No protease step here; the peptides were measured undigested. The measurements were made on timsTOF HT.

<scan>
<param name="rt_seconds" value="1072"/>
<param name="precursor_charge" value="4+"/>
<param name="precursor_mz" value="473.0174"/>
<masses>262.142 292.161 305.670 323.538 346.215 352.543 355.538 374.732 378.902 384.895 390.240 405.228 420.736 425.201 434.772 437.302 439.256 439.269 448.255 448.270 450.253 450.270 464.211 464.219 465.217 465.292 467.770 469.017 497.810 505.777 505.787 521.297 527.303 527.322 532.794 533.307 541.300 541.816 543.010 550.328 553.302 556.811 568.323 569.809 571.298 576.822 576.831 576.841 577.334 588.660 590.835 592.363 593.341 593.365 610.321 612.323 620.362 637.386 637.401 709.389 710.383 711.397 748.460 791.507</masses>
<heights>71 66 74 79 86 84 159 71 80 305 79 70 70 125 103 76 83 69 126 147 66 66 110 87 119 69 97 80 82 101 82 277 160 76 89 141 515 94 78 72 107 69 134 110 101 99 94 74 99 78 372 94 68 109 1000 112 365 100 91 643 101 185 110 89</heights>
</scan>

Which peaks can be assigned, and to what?
262.14  y2 +DK
390.24  y3 +K
553.30  y4 +Y
610.32  y5 +G
709.39  y6 +V
571.30  y10^2+
521.30  b4
620.36  b5 +V
748.46  b6 +K
374.73  b6^2+
448.27  b7^2+ +F
505.78  b8^2+ +D
541.30  b9^2+ +A
590.84  b10^2+ +V
439.26  b7-H2O^2+
532.79  b9-NH3^2+
448.26  internal VGYK
464.22  internal GYKD

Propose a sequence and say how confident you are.
HRINVKFDAVVGYKDK
Conf.: very strong, 99%

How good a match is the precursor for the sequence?
Error in ppm: +4.5 (calculated m/z 473.0153).

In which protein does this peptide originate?
Estradiol 17-beta-dehydrogenase 11 (Hsd17b11, Q9EQ06), residues 283 to 298.

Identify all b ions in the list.
b4, b5, b6, b7, b8, b9 and b10.